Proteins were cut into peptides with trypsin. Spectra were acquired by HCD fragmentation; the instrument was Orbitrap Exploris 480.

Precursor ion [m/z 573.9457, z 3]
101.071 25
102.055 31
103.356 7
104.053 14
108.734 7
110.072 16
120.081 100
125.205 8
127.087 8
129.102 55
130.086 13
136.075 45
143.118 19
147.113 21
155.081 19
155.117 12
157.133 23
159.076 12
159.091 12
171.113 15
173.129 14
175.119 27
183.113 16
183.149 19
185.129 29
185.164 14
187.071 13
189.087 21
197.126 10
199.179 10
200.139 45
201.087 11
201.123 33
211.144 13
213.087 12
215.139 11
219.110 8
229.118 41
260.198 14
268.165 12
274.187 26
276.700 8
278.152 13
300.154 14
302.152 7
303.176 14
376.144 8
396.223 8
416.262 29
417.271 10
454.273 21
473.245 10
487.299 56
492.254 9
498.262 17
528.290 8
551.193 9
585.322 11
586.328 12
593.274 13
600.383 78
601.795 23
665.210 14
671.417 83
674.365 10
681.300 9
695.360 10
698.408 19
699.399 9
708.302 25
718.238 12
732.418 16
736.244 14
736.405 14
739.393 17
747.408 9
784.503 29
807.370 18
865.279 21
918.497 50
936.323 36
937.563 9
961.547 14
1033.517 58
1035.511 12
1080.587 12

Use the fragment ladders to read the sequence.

For the precursor at m/z 573.9457 in charge state 3+, the neutral mass is 1718.815 Da.

y series from the C-terminal end, starting value H2O + H+ (19.018):
y1 175.119: +156.101 = R
y2 303.176: +128.057 = Q
y3 416.262: +113.086 = L/I
y4 487.299: +71.037 = A
y5 600.383: +113.084 = L/I
y6 671.417: +71.034 = A
y7 784.503: +113.086 = L/I
Interval from the last y ion to the full peptide (MH+): 935.32 = an unread stretch

We read the b series from the N-terminus, starting from a proton (1.007):
b? 665.210: +664.203 = an unread stretch
b? 736.244: +71.034 = A
b? 865.279: +129.035 = E
b? 936.323: +71.044 = A

Together the steps give <664.203>AEALALALQR, with each open stretch written as its mass. L stands for leucine or isoleucine, which have the same mass.

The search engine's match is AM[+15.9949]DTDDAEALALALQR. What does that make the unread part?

AM[+15.9949]DTDD accounts for the 664.203 gap (calc. 664.201).
Calculated mass 1718.815 Da; observed 1718.815 Da.

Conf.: secure
Fragment ions: 175.119 -> y(1) +R; 303.176 -> y(2) +Q; 416.262 -> y(3) +L; 487.299 -> y(4) +A; 600.383 -> y(5) +L; 671.417 -> y(6) +A; 784.503 -> y(7) +L; 665.210 -> b(6); 736.244 -> b(7) +A; 865.279 -> b(8) +E; 936.323 -> b(9) +A; 155.081 -> b(2)-CH4SO; 718.238 -> b(7)-H2O; 101.071 -> immonium Q; 102.055 -> immonium E; 104.053 -> immonium M